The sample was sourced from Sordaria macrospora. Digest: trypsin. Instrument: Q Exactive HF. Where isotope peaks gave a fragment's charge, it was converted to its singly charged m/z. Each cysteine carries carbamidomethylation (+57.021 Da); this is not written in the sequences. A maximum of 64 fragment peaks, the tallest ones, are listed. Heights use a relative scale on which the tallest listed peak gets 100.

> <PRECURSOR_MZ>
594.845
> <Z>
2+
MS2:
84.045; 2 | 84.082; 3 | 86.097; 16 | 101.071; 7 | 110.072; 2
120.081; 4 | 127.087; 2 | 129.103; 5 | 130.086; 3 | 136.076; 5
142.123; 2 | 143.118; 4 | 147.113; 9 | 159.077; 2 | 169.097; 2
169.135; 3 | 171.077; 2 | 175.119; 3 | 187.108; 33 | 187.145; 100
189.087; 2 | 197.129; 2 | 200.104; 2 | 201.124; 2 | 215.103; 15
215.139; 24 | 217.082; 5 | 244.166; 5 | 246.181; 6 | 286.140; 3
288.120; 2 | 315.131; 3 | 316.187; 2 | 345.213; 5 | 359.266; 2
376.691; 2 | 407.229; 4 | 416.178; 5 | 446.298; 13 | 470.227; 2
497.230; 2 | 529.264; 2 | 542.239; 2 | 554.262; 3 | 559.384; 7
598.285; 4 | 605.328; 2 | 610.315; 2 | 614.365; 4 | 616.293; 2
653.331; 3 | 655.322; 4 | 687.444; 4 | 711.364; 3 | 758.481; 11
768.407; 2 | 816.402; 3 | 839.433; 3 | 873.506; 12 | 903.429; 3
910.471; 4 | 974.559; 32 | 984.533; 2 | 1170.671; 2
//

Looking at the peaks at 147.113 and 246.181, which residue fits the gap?
Gap: 99.068 | Match: valine (V) | Residue mass: 99.068

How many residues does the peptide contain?
It contains 11 residues.

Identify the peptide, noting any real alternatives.
- TLTDAQISIVK (confidence 0.99)

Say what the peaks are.
y1+ 147.113
y2+ 246.181
y3+ 359.266
y4+ 446.298
y5+ 559.384
y6+ 687.444
y7+ 758.481
y8+ 873.506
y9+ 974.559
b2+ 215.139
b3+ 316.187
y1-H2O+ 129.103
y1-NH3+ 130.086
b2-H2O+ 197.129
a2+ 187.145
int. TD-CO 189.087
int. AQ 200.104
int. IS 201.124
int. TD 217.082
int. TDA 288.120
int. DAQ 315.131
int. TDAQ 416.178
imm Q-NH3 84.045
imm K-NH3 84.082
imm L/I 86.097
imm Q 101.071

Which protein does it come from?
nitric oxide dioxygenase (SMACR_05696, A0A8S8ZP45), residues 2 to 12.

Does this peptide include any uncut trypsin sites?
None present.